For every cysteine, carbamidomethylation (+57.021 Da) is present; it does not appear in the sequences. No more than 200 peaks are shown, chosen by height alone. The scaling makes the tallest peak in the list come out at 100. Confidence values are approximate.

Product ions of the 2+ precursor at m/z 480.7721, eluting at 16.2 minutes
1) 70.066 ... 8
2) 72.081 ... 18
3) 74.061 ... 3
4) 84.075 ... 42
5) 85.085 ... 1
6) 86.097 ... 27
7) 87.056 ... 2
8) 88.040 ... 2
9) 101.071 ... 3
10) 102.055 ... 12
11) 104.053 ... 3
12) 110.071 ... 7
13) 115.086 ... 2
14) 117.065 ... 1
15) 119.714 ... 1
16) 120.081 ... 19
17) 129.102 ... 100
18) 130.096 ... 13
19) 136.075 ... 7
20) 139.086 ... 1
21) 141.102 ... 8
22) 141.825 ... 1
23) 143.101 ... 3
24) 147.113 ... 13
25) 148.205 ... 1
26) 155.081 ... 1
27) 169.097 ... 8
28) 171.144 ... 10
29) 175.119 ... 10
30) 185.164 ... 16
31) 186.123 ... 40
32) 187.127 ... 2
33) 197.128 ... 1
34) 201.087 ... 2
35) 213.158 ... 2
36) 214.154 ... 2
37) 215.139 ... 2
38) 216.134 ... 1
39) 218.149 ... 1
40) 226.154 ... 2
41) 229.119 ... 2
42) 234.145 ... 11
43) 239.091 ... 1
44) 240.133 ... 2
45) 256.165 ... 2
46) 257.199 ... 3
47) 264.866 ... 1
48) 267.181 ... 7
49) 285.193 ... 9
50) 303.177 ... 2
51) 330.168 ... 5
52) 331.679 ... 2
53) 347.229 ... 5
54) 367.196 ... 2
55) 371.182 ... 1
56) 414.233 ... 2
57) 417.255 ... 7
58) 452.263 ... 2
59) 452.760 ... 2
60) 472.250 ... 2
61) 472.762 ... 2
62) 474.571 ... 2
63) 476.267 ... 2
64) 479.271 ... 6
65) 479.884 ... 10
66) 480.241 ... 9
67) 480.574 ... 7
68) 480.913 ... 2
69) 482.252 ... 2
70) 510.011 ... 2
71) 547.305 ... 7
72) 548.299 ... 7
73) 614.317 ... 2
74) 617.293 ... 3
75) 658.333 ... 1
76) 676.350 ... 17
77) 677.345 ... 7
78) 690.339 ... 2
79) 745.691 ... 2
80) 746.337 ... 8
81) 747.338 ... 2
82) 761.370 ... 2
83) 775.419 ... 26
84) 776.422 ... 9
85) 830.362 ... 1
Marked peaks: 147.113: y1 +K, 234.145: y2 +S, 347.229: y3 +L, 476.267: y4 +E, 547.305: y5 +A, 676.350: y6 +E, 775.419: y7 +V, 452.263: y8(2+) +K, 186.123: b2 +GK, 285.193: b3 +V, 414.233: b4 +E, 614.317: b6 +AE, 129.102: y1-H2O, 216.134: y2-H2O, 658.333: y6-H2O, 330.168: y6-NH3(2+), 169.097: b2-NH3, 267.181: b3-H2O, 257.199: a3, 472.250: parent-NH3(2+), 72.081: V immonium, 86.097: L/I immonium, 102.055: E immonium, 187.127: b2 13C, 452.760: y8(2+) 13C, 776.422: y7 13C
Suggested sequence: GKVEAELSK
How sure: confident
Modified residues: none | Elemental formula: C41H73N11O15 | Theoretical neutral mass: 959.5288 Da | Bonds covered: 8 of 8 | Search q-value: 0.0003 | Neutral mass: 959.530 Da | Order not fixed by the main ion series: none

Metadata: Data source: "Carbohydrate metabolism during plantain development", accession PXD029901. The origin of the sample is Musa AAB Group. Experimental condition: material: fruit pulp; extract: phenol extraction, ammonium acetate precipitation, tryptic digest. Enzyme used for proteolysis: trypsin. Analysis was carried out on Q Exactive.